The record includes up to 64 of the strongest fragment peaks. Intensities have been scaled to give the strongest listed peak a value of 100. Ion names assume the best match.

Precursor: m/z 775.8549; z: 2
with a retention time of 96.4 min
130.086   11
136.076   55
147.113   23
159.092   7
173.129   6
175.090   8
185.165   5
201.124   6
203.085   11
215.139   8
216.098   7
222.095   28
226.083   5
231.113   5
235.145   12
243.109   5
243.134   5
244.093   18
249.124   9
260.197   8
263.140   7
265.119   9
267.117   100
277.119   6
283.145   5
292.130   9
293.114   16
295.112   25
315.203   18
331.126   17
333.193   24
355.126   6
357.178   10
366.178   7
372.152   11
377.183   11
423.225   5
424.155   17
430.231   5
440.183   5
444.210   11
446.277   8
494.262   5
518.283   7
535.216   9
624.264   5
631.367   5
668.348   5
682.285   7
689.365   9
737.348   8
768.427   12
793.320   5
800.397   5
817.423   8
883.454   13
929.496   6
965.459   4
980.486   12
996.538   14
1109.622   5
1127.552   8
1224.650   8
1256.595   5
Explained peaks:
| m/z | ion |
|---|---|
| 147.113 | y1 |
| 333.193 | y2 |
| 446.277 | y3 |
| 689.365 | y5 |
| 817.423 | y6 |
| 980.486 | y7 |
| 1127.552 | y8 |
| 1256.595 | y9 |
| 295.112 | b2 |
| 424.155 | b3 |
| 130.086 | y1-NH3 |
| 800.397 | y6-NH3 |
| 267.117 | a2 |
| 215.139 | internal EI-CO |
| 216.098 | internal NE-CO |
| 226.083 | internal NE-H2O |
| 243.109 | internal QN |
| 243.134 | internal EI |
| 244.093 | internal NE |
| 249.124 | internal EF-CO |
| 265.119 | internal YE-CO |
| 277.119 | internal EF |
| 292.130 | internal YQ |
| 293.114 | internal YE |
| 357.178 | internal NEI |
| 372.152 | internal QNE |
| 440.183 | internal YEF |
| 535.216 | internal YQNE |
| 136.076 | imm. Y |
| 159.092 | imm. W |
Best hit: MYEFYQNEIWK 0.99
Modified residues: none; Calculated monoisotopic mass: 1549.6912 Da; Error: +2.6 ppm; From protein: Glycosyltransferase (HMPREF0397_0555, D5RBH0); Residues the ladder does not order: M1-Y2, N7-E8

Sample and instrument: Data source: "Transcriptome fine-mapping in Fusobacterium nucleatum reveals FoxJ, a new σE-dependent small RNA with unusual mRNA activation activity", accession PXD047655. The biological material was derived from Fusobacterium nucleatum subsp. nucleatum ATCC 23726. Gel band excision with in-gel trypsin digestion, or reduction/alkylation, acetone precipitation, Lys-C/trypsin digestion of total protein; nanoLC-MS/MS on Orbitrap Fusion ETD with EASY-nLC 1000; MaxQuant label-free quantification. The sample: strain: ATCC 23726; material: cells; genome: NZ_CP028109.1. Enzyme: trypsin. Data were collected with HCD fragmentation on Orbitrap Fusion.